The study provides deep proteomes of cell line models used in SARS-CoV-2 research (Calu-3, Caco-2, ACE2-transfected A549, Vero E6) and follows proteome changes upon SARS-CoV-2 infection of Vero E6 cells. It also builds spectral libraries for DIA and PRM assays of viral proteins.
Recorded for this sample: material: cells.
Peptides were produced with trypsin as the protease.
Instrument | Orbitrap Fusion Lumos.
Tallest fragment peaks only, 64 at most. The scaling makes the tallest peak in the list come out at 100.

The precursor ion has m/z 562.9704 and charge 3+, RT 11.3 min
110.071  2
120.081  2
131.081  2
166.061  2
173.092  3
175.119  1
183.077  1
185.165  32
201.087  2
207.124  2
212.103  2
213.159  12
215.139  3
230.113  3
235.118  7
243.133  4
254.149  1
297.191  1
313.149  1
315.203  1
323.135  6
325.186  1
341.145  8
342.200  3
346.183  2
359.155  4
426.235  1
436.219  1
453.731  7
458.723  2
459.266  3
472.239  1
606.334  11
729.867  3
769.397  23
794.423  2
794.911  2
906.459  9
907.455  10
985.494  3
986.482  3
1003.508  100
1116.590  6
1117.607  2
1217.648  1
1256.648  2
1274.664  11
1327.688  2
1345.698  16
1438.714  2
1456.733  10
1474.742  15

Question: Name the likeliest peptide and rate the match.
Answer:
#1 VLEAGTLPHYFLNGR (prob. 99%)

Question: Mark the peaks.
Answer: 110.071 immonium H, 120.081 immonium F, 173.092 internal-EA-CO, 175.119 y1, 183.077 internal-EA-H2O, 185.165 a2, 201.087 internal-EA, 207.124 internal-PH-CO, 212.103 internal-AGT-H2O, 213.159 b2, 215.139 internal-TL, 230.113 internal-AGT, 235.118 internal-PH, 243.133 internal-LE, 342.200 b3, 346.183 y3, 359.155 internal-EAGT, 453.731 y7 2+, 459.266 y4, 606.334 y5, 769.397 y6, 794.423 y14 2+, 906.459 y7, 907.455 y7 isotope, 986.482 y8-NH3, 1003.508 y8, 1116.590 y9, 1217.648 y10, 1256.648 y11-H2O, 1274.664 y11, 1327.688 y12-H2O, 1345.698 y12, 1456.733 y13-H2O, 1474.742 y13

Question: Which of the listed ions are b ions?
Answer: b2 and b3.

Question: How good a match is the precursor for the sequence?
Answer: m/z (calc) = 562.9703; error = +0.3 ppm.